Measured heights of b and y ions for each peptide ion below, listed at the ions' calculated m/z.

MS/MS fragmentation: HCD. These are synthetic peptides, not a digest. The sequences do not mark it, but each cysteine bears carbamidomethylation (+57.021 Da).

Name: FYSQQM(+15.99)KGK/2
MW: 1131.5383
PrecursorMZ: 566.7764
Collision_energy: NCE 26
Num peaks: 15
147.113 4 y1
204.134 10 y2
240.136 20 y4(2+)
311.139 27 b2
332.229 3 y3
398.171 7 b3
411.711 64 y7(2+)
479.265 7 y4
493.242 40 y8(2+)
607.323 11 y5
735.382 10 y6
822.414 100 y7
929.419 3 b7
985.477 9 y8
986.440 7 b8

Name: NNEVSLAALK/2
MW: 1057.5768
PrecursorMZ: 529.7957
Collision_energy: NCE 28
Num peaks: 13
147.113 11 y1
229.093 45 b2
260.197 10 y2
331.234 13 y3
358.136 34 b3
402.271 17 y4
457.204 5 b4
472.774 4 y9(2+)
515.355 13 y5
602.387 100 y6
701.456 76 y7
830.498 58 y8
944.541 6 y9

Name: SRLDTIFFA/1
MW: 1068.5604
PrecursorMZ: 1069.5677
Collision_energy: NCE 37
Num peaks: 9
237.123 6 y2
244.140 26 b2
357.224 6 b3
472.251 100 b4
573.299 20 b5
686.383 5 b6
833.452 10 b7
980.520 8 b8
982.536 2 y8

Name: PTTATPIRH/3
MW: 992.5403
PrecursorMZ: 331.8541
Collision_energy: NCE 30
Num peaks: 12
156.077 20 y1
199.108 13 b2
261.661 41 y4(2+)
300.155 18 b3
312.178 24 y2
371.193 13 b4
425.262 34 y3
472.240 3 b5
522.315 100 y4
623.362 20 y5
694.399 22 y6
795.447 3 y7

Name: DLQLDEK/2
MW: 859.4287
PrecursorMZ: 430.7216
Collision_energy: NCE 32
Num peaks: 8
147.113 91 y1
229.118 55 b2
276.155 100 y2
357.177 32 b3
391.182 67 y3
504.266 79 y4
632.325 86 y5
745.409 14 y6

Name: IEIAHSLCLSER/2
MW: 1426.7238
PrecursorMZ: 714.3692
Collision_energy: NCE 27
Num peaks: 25
175.119 13 y1
243.134 66 b2
304.162 3 y2
356.218 30 b3
391.194 10 y3
427.255 13 b4
501.245 66 y8(2+)
504.278 6 y4
536.764 46 y9(2+)
564.314 26 b5
593.306 80 y10(2+)
651.346 13 b6
657.827 30 y11(2+)
664.308 20 y5
764.430 6 b7
777.392 30 y6
864.424 100 y7
924.461 5 b8
1001.483 79 y8
1037.545 5 b9
1072.520 40 y9
1124.577 2 b10
1185.604 19 y10
1253.620 2 b11
1314.647 2 y11

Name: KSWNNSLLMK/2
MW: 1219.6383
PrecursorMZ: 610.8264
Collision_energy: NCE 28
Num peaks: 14
147.113 56 y1
216.134 12 b2
278.153 47 y2
391.237 13 y3
402.214 6 b3
504.321 5 y4
591.353 8 y5
705.396 13 y6
819.439 25 y7
830.416 28 b7
943.500 52 b8
1005.519 47 y8
1074.540 35 b9
1092.551 100 y9